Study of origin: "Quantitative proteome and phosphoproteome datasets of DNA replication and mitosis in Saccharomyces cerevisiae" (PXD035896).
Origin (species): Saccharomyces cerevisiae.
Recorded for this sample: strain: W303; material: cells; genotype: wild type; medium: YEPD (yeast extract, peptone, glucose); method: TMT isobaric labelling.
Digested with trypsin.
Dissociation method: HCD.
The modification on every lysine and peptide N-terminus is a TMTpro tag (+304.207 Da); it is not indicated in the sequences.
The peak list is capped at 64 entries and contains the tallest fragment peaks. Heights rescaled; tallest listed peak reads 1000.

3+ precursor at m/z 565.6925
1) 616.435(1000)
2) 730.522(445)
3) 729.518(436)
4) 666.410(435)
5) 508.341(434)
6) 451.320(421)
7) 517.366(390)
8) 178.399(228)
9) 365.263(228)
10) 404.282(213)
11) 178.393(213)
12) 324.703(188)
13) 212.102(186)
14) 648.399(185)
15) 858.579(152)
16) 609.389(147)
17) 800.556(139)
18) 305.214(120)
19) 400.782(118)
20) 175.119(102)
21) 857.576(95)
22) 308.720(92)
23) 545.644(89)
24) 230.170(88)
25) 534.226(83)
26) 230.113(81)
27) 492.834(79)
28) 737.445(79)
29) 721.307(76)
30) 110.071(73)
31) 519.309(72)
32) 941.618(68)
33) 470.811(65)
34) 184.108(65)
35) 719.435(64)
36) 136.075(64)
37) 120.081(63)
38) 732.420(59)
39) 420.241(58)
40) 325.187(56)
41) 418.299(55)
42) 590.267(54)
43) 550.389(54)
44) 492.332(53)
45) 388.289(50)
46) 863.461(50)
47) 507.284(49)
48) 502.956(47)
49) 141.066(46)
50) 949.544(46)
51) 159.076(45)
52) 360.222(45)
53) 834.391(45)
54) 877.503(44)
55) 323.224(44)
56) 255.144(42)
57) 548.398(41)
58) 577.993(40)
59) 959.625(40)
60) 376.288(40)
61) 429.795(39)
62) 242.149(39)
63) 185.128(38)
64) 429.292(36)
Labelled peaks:
y1 +K 451.320
y2 +G 508.341
y3 +T 609.389
y4 +G 666.410
y5 +A 737.445
b1 +V 404.282
b2 +I 517.366
b3 +V 616.435
b4 +L 729.518
b5 +A 800.556
b6 +G 857.576
y4-H2O 648.399
y4-H2O²⁺ 324.703
y5-H2O 719.435
y5-H2O²⁺ 360.222
y7-H2O 877.503
a1 376.288
internal-GT-H2O 141.066
internal-GT 159.076
internal-LA 185.128
internal-AGT-H2O 212.102
internal-AGT 230.113
internal-LAG 242.149
intact tag 305.214
Top candidate: VIVLAGTAGTGK (prob. 0.99)
Modifications: only the fixed ones | Formula: C64[13C]14H137N15[15N]4O21 | Precursor error: -1.8 ppm | Species: Saccharomyces cerevisiae | Precursor neutral mass: 1694.056 Da | Order taken from the database: none